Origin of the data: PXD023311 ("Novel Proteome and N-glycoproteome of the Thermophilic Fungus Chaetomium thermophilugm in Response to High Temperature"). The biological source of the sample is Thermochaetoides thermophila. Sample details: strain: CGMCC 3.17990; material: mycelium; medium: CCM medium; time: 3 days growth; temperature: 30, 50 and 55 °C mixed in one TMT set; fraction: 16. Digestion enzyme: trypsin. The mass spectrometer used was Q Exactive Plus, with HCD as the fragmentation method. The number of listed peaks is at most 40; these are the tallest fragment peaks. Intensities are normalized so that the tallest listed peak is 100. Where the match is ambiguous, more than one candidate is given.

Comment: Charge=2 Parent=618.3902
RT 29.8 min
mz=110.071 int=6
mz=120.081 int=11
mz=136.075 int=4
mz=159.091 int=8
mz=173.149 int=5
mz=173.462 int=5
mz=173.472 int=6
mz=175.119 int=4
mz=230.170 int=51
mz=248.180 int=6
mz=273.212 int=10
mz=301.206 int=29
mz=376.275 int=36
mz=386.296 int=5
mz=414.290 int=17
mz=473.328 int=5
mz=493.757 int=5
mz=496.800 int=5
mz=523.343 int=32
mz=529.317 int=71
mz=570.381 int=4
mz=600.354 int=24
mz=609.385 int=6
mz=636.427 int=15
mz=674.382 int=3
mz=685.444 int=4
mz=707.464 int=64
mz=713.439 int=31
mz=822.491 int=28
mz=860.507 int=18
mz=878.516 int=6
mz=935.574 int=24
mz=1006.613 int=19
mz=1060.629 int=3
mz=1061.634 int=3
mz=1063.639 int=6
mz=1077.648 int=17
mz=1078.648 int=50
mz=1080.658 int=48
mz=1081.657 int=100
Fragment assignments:
  120.081 F immonium
  230.170 cleaved tag
  273.212 a1
  301.206 b1
  376.275 y1
  386.296 a2
  414.290 b2
  523.343 y2
  529.317 b3
  600.354 b4
  609.385 p-H2O²⁺
  636.427 y3
  685.444 a5
  707.464 y4
  713.439 b5
  822.491 y5
  860.507 b6
  935.574 y6
Best candidate: (+229.16)-ALDALFK(+229.16)
Confidence in the match: 99%
Modifications: a TMT 6/10/11-plex tag on the N-terminus and a TMT 6/10/11-plex tag on K7 | Theoretical neutral mass: 1234.7691 Da | Precursor error: -2.6 ppm | Explained intensity: 60% | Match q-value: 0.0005 | Taxon: Chaetomium thermophilum | Precursor neutral mass: 1234.766 Da | Residues the ladder does not order: none